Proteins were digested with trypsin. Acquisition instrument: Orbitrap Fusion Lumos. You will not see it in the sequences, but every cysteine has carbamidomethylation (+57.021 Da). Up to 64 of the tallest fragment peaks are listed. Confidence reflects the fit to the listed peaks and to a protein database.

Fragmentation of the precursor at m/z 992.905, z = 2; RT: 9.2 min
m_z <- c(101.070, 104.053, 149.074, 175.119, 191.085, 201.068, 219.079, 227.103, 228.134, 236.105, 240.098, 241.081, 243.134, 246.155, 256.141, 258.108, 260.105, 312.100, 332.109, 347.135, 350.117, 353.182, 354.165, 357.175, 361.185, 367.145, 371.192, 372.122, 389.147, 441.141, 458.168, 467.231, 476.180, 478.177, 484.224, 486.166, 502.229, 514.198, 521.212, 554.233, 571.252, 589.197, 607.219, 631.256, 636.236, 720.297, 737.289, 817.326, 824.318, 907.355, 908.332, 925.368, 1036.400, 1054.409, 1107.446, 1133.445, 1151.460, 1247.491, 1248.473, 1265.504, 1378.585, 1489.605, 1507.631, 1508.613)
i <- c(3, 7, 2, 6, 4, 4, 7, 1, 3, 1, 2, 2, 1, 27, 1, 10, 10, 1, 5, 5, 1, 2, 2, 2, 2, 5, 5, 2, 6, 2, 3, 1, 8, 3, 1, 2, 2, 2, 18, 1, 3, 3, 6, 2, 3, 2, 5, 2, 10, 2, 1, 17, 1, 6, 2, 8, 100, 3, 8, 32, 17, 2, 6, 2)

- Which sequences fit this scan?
  MSMQELNPETSTDCDAR - high, 99%

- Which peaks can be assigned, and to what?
  101.070  imm(Q)
104.053  imm(M)
175.119  y1
191.085  a2
201.068  b2-H2O
219.079  b2
227.103  internal PE
228.134  internal LN
240.098  internal QE-H2O
243.134  internal EL
246.155  y2
258.108  internal QE
260.105  internal MQ
332.109  b3-H2O
347.135  internal SMQ
350.117  b3
353.182  internal QEL-H2O
357.175  internal ELN
361.185  y3
371.192  internal QEL
389.147  internal MQE
476.180  internal SMQE
478.177  b4
502.229  internal MQEL
521.212  y4
607.219  b5
631.256  internal PETSTD
636.236  y5
720.297  b6
737.289  y6
817.326  b7-NH3
824.318  y7
907.355  y8-H2O
908.332  y8-NH3
925.368  y8
1036.400  y9-H2O
1054.409  y9
1133.445  y10-H2O
1151.460  y10
1247.491  y11-H2O
1248.473  y11-NH3
1265.504  y11
1378.585  y12
1489.605  y13-H2O
1507.631  y13